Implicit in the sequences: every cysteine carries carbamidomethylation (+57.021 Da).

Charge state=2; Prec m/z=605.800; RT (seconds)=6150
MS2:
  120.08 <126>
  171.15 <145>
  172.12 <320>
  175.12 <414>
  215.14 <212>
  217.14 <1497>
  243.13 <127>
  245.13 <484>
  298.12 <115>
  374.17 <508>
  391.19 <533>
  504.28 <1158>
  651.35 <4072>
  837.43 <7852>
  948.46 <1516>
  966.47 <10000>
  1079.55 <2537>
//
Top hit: MLEWFLTDR
Chance of being right: 99%
Competing matches: none found
Calculated mass: 1209.5852 Da
Share of listed intensity explained: 98%
Cleavages seen: 7 of 8
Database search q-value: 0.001
Protein match: Basal cell adhesion molecule (BCAM, P50895)
Taxon: Homo sapiens
Observed mass: 1209.585 Da
Specificity: one end was not made by the enzyme
Residues whose order the peaks leave open: T7-D8
Marked peaks:
* 120.08 = imm F
* 175.12 = y1
* 215.14 = internal LT
* 217.14 = a2
* 243.13 = internal LE
* 245.13 = b2
* 374.17 = b3
* 391.19 = y3
* 504.28 = y4
* 651.35 = y5
* 837.43 = y6
* 948.46 = y7-H2O
* 966.47 = y7
* 1079.55 = y8

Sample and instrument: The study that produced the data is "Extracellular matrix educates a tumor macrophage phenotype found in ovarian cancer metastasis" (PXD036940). The sample was sourced from Homo sapiens. Sample conditions: clinical group: ovarian cancer metastasis; extract: ECM enrichment, urea solubilization, trypsin digest. The proteins had been digested by trypsin. Analysis was carried out on Q Exactive.